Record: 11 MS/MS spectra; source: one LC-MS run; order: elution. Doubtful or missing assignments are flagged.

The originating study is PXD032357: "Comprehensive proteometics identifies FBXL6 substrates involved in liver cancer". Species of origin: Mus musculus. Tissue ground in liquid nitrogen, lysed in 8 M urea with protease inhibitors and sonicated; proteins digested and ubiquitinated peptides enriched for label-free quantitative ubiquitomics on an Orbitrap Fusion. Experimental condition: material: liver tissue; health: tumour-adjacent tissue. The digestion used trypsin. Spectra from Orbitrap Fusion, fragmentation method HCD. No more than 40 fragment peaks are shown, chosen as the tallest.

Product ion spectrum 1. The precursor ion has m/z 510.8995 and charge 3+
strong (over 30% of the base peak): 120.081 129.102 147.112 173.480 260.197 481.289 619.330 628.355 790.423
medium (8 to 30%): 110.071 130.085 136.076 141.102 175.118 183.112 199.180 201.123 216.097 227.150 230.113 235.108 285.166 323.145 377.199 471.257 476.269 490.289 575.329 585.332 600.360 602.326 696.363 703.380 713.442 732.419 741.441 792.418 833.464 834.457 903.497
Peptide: no confident match

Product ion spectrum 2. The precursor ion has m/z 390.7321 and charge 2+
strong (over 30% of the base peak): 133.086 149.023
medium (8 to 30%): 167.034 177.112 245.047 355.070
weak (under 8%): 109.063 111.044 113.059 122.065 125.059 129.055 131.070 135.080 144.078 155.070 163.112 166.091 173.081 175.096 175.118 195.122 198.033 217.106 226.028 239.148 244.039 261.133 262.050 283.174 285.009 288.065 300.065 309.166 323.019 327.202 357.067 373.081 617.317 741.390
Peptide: none found

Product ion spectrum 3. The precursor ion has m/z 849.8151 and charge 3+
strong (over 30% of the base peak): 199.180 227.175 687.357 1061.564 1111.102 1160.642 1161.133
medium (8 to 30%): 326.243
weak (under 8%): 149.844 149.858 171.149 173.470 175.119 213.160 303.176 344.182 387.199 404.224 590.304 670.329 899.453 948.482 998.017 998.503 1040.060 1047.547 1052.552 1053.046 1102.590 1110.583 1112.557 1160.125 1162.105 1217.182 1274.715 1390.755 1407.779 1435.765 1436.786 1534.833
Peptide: none found

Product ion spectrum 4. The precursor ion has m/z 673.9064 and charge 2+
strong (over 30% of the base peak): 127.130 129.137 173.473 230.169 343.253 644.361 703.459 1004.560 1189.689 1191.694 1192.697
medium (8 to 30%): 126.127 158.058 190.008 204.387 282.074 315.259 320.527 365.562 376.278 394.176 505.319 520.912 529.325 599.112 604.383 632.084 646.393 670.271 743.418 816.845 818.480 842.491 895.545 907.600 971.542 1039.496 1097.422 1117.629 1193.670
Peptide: not identified

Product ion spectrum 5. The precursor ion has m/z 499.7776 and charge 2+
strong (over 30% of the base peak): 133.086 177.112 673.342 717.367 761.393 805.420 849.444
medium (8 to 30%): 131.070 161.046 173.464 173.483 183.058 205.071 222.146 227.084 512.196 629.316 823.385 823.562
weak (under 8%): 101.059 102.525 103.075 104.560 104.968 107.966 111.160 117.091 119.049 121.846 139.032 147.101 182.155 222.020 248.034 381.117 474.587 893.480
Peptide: unidentified

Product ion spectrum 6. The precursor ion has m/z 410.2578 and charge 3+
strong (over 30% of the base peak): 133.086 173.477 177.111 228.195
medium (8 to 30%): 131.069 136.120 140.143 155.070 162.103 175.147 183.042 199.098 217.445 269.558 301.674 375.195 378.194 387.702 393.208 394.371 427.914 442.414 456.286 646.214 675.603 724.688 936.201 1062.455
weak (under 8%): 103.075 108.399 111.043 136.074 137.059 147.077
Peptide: no reliable match

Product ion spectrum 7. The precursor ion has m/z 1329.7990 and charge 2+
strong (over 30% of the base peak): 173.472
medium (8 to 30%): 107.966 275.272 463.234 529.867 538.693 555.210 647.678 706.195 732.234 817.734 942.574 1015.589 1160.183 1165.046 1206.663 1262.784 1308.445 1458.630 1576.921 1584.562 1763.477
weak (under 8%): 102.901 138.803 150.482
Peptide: no reliable match

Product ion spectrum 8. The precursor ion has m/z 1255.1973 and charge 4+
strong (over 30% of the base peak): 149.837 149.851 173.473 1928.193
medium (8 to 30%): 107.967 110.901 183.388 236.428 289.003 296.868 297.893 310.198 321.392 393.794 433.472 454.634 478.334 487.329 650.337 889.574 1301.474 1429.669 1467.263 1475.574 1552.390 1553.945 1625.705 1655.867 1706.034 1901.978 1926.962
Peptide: no reliable match

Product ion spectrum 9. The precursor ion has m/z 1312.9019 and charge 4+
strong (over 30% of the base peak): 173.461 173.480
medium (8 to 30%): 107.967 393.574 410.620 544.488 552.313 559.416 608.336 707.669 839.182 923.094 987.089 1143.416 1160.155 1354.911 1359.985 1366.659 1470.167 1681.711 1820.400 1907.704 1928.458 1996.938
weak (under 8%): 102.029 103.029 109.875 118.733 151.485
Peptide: none found

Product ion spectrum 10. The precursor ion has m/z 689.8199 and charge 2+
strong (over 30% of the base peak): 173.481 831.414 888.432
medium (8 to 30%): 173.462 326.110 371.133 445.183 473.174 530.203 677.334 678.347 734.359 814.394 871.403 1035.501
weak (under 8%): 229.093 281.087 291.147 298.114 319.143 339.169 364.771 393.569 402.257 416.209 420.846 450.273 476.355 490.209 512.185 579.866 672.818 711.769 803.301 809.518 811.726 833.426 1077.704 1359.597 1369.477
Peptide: no reliable match
Part of the spectrum fits: GGGGNFGPGPGSNFR (2+), giving b4 229.093, y6 677.334, y7 734.359, y8 831.414, y9 888.432, y10 1035.501

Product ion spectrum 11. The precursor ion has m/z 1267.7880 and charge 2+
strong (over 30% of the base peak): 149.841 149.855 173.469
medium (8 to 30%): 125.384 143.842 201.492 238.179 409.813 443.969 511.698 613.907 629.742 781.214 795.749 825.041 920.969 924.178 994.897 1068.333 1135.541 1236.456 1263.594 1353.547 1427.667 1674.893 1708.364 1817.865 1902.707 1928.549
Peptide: unknown